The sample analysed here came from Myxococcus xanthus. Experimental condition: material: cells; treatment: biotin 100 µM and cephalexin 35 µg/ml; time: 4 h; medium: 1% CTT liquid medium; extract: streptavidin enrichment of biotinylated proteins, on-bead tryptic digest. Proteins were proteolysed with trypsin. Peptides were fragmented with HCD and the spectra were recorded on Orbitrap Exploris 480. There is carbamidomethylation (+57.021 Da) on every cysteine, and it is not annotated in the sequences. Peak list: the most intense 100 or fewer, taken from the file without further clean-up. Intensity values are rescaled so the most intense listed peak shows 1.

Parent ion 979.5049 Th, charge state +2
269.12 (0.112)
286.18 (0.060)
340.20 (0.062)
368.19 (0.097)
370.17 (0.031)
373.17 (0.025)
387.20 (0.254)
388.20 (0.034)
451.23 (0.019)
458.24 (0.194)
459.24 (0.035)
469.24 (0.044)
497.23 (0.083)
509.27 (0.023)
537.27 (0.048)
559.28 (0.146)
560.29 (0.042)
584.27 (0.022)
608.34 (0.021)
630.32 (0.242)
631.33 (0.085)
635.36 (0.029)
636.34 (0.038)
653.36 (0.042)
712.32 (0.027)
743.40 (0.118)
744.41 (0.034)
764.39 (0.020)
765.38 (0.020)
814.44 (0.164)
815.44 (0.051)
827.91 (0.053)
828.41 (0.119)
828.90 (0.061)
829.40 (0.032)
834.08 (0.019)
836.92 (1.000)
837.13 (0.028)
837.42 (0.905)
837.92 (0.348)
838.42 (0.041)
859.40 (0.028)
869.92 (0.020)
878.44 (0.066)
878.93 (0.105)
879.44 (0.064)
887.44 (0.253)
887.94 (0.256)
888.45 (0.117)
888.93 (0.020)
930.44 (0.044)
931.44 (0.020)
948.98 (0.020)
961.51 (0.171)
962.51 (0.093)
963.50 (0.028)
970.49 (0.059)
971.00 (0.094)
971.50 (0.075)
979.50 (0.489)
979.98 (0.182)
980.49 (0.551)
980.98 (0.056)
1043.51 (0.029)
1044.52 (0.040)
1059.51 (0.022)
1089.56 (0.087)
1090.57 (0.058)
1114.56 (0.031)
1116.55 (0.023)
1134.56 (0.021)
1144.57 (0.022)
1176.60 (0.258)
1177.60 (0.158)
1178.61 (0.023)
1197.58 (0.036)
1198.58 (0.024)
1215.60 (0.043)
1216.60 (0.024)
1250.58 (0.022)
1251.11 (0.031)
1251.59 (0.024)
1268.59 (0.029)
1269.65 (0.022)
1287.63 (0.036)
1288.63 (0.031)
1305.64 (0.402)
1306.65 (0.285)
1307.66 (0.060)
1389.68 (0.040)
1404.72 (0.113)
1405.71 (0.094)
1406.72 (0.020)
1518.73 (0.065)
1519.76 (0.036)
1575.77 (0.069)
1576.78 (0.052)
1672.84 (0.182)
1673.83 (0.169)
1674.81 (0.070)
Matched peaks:
836.92  y16^2
837.42  y16^2 M+1
979.50  precursor^2
1305.64  y12
837.92  y16^2 M+2
1306.65  y12 M+1
1176.60  y11
887.94  y17^2 M+1
387.20  y3
887.44  y17^2
630.32  y6
458.24  y4
1672.84  y16
961.51  y9
814.44  y8
1177.60  y11 M+1
559.28  y5
828.41  y16-17^2
743.40  y7
888.45  y17^2 M+2
1404.72  y13
269.12  int. PGN
878.93  y17-17^2
368.19  int. PGNV
1405.71  y13 M+1
971.00  precursor-17^2
962.51  y9 M+1
1089.56  y10
631.33  y6 M+1
497.23  int. PGNVE
971.50  precursor-17^2 M+1
1575.77  y15
878.44  y17-18^2
879.44  y17-17^2 M+1
1307.66  y12 M+2
286.18  b3
970.49  precursor-18^2
827.91  y16-18^2
1576.78  y15 M+1
815.44  y8 M+1
537.27  b6-17
1215.60  b12
653.36  b7
560.29  y5 M+1
838.42  y16^2 M+3
636.34  b7-17
1287.63  y12-18
388.20  y3 M+1
744.41  y7 M+1
1288.63  y12-18 M+1
370.17  y3-17
635.36  b7-18
963.50  y9 M+2
1216.60  b12 M+1
1178.61  y11 M+2
1144.57  b11
584.27  int. PGNVES
1406.72  y13 M+2
765.38  b8-17
764.39  b8-18
Top hit: LATPGNVESQFALATAPDR (0.99)
Chemical formula: C85H136N24O29
Calculated monoisotopic mass: 1956.9905 Da
Precursor mass error: +2.4 ppm
Intensity explained: 80%
Bonds covered: 14 of 18
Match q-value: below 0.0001
From protein: Hydrolase, alpha/beta fold family (MXAN_1436, Q1DCD0)
Residues: 300-318
Order not fixed by the main ion series: L1-A2, G5-N6, P17-R19